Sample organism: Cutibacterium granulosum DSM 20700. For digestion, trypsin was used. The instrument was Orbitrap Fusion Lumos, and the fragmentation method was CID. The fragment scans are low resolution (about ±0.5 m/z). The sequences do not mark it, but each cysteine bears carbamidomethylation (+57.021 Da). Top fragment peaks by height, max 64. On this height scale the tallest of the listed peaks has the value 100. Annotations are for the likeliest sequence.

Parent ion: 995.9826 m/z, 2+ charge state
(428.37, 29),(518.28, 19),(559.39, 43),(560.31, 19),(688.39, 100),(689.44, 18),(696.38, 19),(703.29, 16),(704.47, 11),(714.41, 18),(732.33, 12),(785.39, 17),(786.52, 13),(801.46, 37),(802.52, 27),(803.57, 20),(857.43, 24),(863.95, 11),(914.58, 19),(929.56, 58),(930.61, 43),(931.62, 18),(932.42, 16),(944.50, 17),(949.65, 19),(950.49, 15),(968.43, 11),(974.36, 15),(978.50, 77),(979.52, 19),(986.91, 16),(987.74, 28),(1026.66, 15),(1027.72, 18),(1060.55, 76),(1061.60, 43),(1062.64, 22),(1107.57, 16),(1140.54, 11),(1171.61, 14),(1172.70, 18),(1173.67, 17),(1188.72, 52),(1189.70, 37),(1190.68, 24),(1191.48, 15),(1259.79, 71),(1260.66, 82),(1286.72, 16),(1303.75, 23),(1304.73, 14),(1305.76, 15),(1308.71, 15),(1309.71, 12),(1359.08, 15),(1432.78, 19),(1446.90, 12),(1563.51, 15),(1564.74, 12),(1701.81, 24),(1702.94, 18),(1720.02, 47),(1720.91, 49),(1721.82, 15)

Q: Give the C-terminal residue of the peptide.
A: R, arginine.

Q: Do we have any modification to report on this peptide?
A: No modifications to list.

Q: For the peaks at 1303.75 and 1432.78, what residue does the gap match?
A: Difference 129.03, in line with glutamate (E) (residue mass 129.04).

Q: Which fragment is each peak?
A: [(428.37, "y4"), (518.28, "a5"), (559.39, "y5"), (560.31, "y5 isotope"), (688.39, "y6"), (689.44, "y6 isotope"), (714.41, "b7-H2O"), (732.33, "b7"), (785.39, "b8-H2O"), (801.46, "y7"), (914.58, "b9-NH3"), (929.56, "y8"), (930.61, "y8 isotope"), (986.91, "parent-H2O^2+"), (1060.55, "y9"), (1061.60, "y9 isotope"), (1062.64, "b10"), (1172.70, "b11-H2O"), (1188.72, "y10"), (1189.70, "y10 isotope"), (1190.68, "b11"), (1191.48, "b11 isotope"), (1259.79, "y11"), (1286.72, "b12-NH3"), (1303.75, "b12"), (1304.73, "b12 isotope"), (1432.78, "b13"), (1701.81, "b16-H2O"), (1702.94, "b16-H2O isotope"), (1720.02, "b16"), (1720.91, "b16 isotope")]

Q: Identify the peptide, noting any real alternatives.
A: LTTDDSVAQMQIEMGVPR 99%